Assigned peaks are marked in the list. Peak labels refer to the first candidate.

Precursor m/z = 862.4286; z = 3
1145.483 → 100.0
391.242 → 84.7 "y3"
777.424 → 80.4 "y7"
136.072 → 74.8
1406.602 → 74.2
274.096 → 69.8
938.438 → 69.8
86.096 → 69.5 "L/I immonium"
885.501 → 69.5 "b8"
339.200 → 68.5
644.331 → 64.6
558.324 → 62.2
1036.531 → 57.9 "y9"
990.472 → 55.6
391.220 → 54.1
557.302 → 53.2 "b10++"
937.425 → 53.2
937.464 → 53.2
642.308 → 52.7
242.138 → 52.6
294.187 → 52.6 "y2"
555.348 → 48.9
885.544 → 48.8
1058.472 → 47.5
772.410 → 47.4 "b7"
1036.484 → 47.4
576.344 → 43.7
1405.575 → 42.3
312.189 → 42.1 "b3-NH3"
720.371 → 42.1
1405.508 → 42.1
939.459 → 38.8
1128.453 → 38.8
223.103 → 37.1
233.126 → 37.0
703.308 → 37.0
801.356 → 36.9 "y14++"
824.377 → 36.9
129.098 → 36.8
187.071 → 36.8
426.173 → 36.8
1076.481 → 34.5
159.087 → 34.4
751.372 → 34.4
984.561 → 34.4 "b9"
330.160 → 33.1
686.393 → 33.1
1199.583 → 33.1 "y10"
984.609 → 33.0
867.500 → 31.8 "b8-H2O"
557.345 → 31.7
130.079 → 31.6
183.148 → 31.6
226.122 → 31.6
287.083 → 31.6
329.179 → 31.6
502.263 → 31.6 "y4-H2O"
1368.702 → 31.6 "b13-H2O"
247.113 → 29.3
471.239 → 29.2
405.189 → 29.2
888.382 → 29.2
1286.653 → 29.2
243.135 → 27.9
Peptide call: KISSLDQLVEGESYVC(+57.02)GSIEPFK
Match probability: 90%
Close rivals: none found
Mods: carbamidomethylation on C16
Elemental formula: C114H181N27O39S
Monoisotopic mass: 2584.2731 Da
Share of listed intensity explained: 26%
Bonds covered: 9 of 22
Protein: Serine/threonine-protein kinase DCLK1 (DCLK1, O15075)
Taxon: Homo sapiens

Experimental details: Sample species: Homo sapiens. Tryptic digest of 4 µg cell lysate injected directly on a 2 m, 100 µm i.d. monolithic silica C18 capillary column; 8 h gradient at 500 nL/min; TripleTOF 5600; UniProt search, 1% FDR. The digesting enzyme was trypsin. Analysis was carried out on TripleTOF 5600.